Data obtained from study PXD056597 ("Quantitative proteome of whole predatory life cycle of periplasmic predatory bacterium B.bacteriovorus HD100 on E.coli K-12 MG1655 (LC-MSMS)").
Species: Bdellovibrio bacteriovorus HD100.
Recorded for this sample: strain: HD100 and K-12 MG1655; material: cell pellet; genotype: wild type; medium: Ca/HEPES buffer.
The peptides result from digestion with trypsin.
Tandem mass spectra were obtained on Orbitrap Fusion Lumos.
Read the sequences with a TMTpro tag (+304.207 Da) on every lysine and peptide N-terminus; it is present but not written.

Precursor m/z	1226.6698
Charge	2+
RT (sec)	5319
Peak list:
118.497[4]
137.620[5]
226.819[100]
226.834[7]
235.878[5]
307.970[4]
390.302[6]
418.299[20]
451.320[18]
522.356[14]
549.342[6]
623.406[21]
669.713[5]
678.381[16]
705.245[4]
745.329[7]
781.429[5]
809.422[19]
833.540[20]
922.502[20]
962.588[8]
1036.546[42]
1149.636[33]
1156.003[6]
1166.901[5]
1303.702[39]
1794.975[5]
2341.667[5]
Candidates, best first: {"IMEMLNIPEDEPITAK": 0.99}
PTMs: only the fixed ones
Chemical formula: C96[13C]14H184N20[15N]4O33S2
Calculated monoisotopic mass: 2451.3250 Da
Cleavages seen: 12 of 15
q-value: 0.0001
Protein's organism: Bdellovibrio bacteriovorus
Order not shown by the fragments: P8-D10, P12-I13
Annotated peaks: 1036.546 b6, 1303.702 y9, 1149.636 b7, 623.406 y3, 418.299 b1, 833.540 y5, 922.502 b5, 809.422 b4, 451.320 y1, 678.381 b3, 522.356 y2, 962.588 y6, 390.302 a1, 549.342 b2, 781.429 a4